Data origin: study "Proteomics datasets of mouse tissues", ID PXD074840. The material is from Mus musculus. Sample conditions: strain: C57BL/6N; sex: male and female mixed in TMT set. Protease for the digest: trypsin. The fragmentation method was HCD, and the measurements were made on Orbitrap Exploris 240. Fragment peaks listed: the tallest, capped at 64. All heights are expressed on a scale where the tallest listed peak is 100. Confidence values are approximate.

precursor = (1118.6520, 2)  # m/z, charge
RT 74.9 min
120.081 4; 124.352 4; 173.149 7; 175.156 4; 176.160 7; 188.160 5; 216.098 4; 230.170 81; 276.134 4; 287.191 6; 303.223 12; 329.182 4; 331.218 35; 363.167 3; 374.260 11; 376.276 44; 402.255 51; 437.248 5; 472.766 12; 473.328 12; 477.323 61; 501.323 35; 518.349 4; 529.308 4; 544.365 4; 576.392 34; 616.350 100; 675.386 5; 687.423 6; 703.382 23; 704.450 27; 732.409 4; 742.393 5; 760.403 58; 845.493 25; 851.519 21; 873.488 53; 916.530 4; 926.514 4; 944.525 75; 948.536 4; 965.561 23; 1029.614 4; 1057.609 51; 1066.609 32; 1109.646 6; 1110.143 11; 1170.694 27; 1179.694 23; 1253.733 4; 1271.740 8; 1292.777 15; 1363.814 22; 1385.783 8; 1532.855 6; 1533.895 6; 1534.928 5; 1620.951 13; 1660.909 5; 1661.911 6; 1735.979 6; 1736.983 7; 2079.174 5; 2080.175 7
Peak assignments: b_4 616.350, tag ion 230.170, b_8 944.525, y_2 477.323, b_6 760.403, b_7 873.488, b_2 402.255, b_9 1057.609, y_1 376.276, b_3 501.323, b_1 331.218, y_3 576.392, y_7 1066.609, y_4 704.450, b_10 1170.694, a_7 845.493, b_5 703.382, y_8 1179.694, y_6 965.561, y_10 1363.814, y_5 851.519, y_9 1292.777, y_13 1620.951, a_3 473.328, a_1 303.223, a_2 374.260, parent-NH3 2+ 1110.143, b_11 1271.740, b_12 1385.783, y_14 13C 1736.983, y_4-NH3 687.423, parent-H2O 2+ 1109.646, b_14 13C 1661.911, y_14 1735.979, b_13 1532.855, b_6-H2O 742.393, a_5 675.386, b_14 1660.909, b_8-H2O 926.514, a_9 1029.614, int. LTN 329.182, int. TN 216.098, y_6-NH3 948.536, F immonium 120.081, b_11-H2O 1253.733, a_6 732.409, int. FQ 276.134, a_8 916.530, int. TNF 363.167
Possible peptides:
* [+229.1629]-TAVDSGIALLTNFQVTK[+229.1629], confident
PTMs: a TMT 6/10/11-plex tag on the N-terminus and a TMT 6/10/11-plex tag on K17
Elemental formula: C95[13C]8H172N22[15N]2O30
Monoisotopic mass: 2235.2880 Da
Precursor mass error: +0.6 ppm
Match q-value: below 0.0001
Protein match: Carbamoyl-phosphate synthase [ammonia], mitochondrial (Cps1, Q8C196)
Location: 1455-1471
Taxon: Mus musculus
Order not fixed by the main ion series: none